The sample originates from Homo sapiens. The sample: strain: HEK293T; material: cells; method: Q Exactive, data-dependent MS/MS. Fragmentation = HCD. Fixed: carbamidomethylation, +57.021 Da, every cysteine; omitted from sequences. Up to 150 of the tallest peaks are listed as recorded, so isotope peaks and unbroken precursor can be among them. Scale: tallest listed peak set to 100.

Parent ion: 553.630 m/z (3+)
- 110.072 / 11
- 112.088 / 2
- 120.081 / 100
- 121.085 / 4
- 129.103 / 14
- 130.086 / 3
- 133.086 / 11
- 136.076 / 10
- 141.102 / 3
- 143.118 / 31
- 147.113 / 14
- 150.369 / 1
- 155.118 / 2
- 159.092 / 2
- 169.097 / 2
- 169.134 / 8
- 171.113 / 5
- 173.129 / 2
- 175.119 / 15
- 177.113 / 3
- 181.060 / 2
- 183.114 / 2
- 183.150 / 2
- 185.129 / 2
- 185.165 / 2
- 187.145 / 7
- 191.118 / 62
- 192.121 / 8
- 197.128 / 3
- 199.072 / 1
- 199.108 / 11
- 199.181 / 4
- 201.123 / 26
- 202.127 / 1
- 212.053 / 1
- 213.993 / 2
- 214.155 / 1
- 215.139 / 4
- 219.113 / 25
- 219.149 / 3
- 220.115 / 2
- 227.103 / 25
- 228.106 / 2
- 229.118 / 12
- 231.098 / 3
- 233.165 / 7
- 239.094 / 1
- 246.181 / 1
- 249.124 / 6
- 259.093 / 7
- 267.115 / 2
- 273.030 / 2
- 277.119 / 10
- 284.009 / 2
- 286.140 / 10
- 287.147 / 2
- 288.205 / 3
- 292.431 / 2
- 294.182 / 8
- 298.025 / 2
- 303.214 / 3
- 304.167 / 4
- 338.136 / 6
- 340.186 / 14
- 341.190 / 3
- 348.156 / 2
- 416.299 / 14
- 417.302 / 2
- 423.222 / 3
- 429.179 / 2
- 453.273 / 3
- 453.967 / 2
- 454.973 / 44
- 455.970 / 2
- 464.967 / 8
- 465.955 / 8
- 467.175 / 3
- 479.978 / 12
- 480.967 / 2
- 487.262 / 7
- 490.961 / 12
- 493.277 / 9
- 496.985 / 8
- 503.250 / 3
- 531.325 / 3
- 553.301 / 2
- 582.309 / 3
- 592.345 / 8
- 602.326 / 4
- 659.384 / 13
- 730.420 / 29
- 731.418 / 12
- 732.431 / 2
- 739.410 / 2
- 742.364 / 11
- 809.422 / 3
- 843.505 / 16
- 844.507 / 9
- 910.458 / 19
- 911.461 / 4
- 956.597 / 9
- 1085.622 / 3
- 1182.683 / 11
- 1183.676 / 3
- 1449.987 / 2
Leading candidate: AFEEPELLAQDIRK
Confidence: confident, 99%
Mods: none
Molecular formula: C74H119N19O24
Calculated mass: 1657.8675 Da
Matched intensity: 44%
Backbone bonds with an ion: 11 of 13
Source protein: Epoxide hydrolase 1 (EPHX1, P07099)
Position in protein: 434-447
Precursor neutral mass: 1657.868 Da
Residues whose order the peaks leave open: A1-F2, P5-E6
Peak annotations: [(147.113, "y1"), (303.214, "y2"), (416.299, "y3"), (531.325, "y4"), (659.384, "y5"), (730.420, "y6"), (843.505, "y7"), (956.597, "y8"), (1182.683, "y10"), (219.113, "b2"), (348.156, "b3"), (129.103, "y1-H2O"), (130.086, "y1-NH3"), (191.118, "a2"), (340.186, "int PEL"), (453.273, "int PELL"), (112.088, "immonium R-NH3"), (120.081, "immonium F"), (121.085, "immonium F isotope"), (192.121, "a2 isotope"), (220.115, "b2 isotope"), (341.190, "int PEL isotope"), (417.302, "y3 isotope"), (731.418, "y6 isotope"), (844.507, "y7 isotope"), (1183.676, "y10 isotope")]